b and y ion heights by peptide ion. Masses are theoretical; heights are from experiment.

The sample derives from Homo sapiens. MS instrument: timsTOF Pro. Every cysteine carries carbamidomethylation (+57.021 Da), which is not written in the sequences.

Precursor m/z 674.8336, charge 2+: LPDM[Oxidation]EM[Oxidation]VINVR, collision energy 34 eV
274.19;58 y2,
326.17;70 b3,
388.23;51 y3,
501.31;27 y4,
600.38;100 y5,
602.25;31 b5,
747.42;52 y6,
749.28;46 b6,
848.35;51 b7,
876.46;36 y7,
961.44;49 b8,
1023.50;12 y8,
1138.52;78 y9,
1235.58;25 y10

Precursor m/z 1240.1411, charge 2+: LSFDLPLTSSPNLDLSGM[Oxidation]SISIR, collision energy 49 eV
463.22;74 b4,
575.35;58 y5,
576.30;67 b5,
779.41;44 y7,
786.44;71 b7,
866.44;55 y8,
887.49;33 b8,
974.52;100 b9,
1061.55;47 b10,
1094.55;51 y10,
1207.64;42 y11,
1272.65;83 b12

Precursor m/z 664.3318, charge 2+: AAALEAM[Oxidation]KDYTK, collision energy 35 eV
214.12;43 b3,
327.20;88 b4,
411.22;93 y3,
456.25;39 b5,
526.25;100 y4,
654.35;46 y5,
674.32;51 b7,
801.38;38 y6,
802.41;22 b8,
872.42;8 y7,
917.44;42 b9,
1001.46;46 y8,
1080.50;43 b10,
1114.54;11 y9,
1181.55;25 b11,
1185.58;38 y10

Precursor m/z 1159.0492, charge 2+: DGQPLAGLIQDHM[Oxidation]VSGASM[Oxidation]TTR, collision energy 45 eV
301.11;94 b3,
582.29;91 b6,
826.37;100 y8,
925.44;32 y9,
1108.56;23 b11,
1392.66;15 b13

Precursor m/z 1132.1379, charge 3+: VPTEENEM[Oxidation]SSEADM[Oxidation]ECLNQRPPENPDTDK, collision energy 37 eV
556.26;52 b5,
575.27;46 y5,
689.31;85 y6,
1073.46;67 y18 2+,
1137.98;41 y19 2+,
1191.98;69 b20 2+,
1225.02;100 y21 2+,
1420.08;28 y24 2+,
1484.60;67 y25 2+

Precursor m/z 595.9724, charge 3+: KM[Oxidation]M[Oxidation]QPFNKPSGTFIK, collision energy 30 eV
260.20;18 y2,
276.14;35 b2,
375.21;48 y7 2+,
398.18;29 b6 2+,
407.27;34 y3,
496.28;26 y9 2+,
508.31;18 y4,
551.23;49 b4,
565.33;19 y5,
567.78;30 b9 2+,
611.29;30 b10 2+,
618.34;43 y11 2+,
648.28;38 b5,
652.37;16 y6,
749.42;100 y7,
755.89;31 y13 2+,
763.86;66 b13 2+,
795.35;33 b6,
820.40;44 b14 2+,
829.41;17 y14 2+,
877.51;21 y8,
909.40;35 b7,
991.56;32 y9,
1235.68;21 y11

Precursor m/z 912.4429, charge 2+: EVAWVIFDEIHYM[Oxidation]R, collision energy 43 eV
229.12;22 b2,
300.16;64 b3,
322.15;49 y2,
485.22;100 y3,
486.23;42 b4,
585.30;44 b5,
622.28;42 y4,
698.39;45 b6,
735.36;29 y5,
864.40;50 y6,
960.48;84 b8,
979.43;50 y7,
1089.53;9 b9,
1126.50;44 y8,
1239.58;22 y9,
1338.65;81 y10,
1339.67;50 b11

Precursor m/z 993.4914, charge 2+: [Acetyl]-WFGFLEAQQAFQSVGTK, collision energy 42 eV
305.18;72 y3,
376.17;66 b2,
404.25;86 y4,
433.19;38 b3,
491.28;100 y5,
580.26;45 b4,
619.34;82 y6,
693.34;42 b5,
766.41;79 y7,
822.38;56 b6,
837.45;56 y8,
893.42;59 b7,
965.51;17 y9,
1093.56;32 y10,
1164.60;38 y11,
1293.64;100 y12,
1367.64;14 b11

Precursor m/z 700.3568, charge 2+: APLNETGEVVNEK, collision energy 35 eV
390.20;59 y3,
396.22;42 b4,
489.27;100 y4,
525.27;48 b5,
683.34;11 b7,
717.38;35 y6,
774.40;64 y7,
812.38;12 b8,
875.45;77 y8,
911.45;75 b9,
1004.49;39 y9,
1010.52;54 b10,
1118.53;27 y10,
1124.56;40 b11,
1231.62;80 y11

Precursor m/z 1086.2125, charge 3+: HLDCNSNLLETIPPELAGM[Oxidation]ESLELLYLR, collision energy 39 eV
421.17;83 b7 2+,
451.27;100 y3,
477.71;22 b8 2+,
534.25;50 b9 2+,
564.35;38 y4,
598.77;45 b10 2+,
640.25;41 b5,
649.30;66 b11 2+,
677.43;35 y5,
705.84;58 b12 2+,
727.28;25 b6,
806.48;39 y6,
841.33;22 b7,
923.95;9 b16 2+,
923.98;58 y16 2+,
954.41;32 b8,
980.53;43 y17 2+,
1006.59;27 y8,
1067.49;23 b9,
1196.54;9 b10,
1297.58;34 b11,
1410.67;43 b12

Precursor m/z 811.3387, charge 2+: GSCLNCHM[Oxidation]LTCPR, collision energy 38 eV
432.20;73 y3,
533.25;45 y4,
692.25;61 b6,
793.37;45 y6,
829.31;47 b7,
930.43;100 y7,
976.34;100 b8,
1350.51;41 b11

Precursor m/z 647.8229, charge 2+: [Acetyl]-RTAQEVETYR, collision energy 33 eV
338.18;89 y2,
439.23;76 y3,
568.27;63 y4,
628.30;93 b5,
667.34;76 y5,
727.37;79 b6,
796.38;100 y6,
856.42;60 b7,
924.44;91 y7,
957.46;13 b8,
995.48;33 y8,
1096.53;81 y9,
1120.53;13 b9

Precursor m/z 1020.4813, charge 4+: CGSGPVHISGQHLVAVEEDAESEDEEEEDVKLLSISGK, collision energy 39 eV
291.17;60 y3,
305.09;37 b3,
404.25;37 y4,
491.28;18 y5,
594.85;40 y11 2+,
604.37;46 y6,
609.28;65 b12 2+,
659.37;34 y12 2+,
665.82;75 b13 2+,
695.29;8 b7,
715.35;51 b14 2+,
717.45;26 y7,
750.87;56 b15 2+,
800.41;56 b16 2+,
808.38;34 b8,
845.55;18 y8,
845.92;68 y15 2+,
864.93;70 b17 2+,
953.96;36 y17 2+,
1018.48;100 y18 2+,
1022.48;54 b20 2+,
1054.00;44 y19 2+,
1080.49;36 b11,
1087.00;7 b21 2+,
1111.51;37 y20 2+,
1176.03;42 y21 2+,
1240.56;49 y22 2+,
1290.09;15 y23 2+,
1317.07;68 b25 2+,
1325.61;58 y24 2+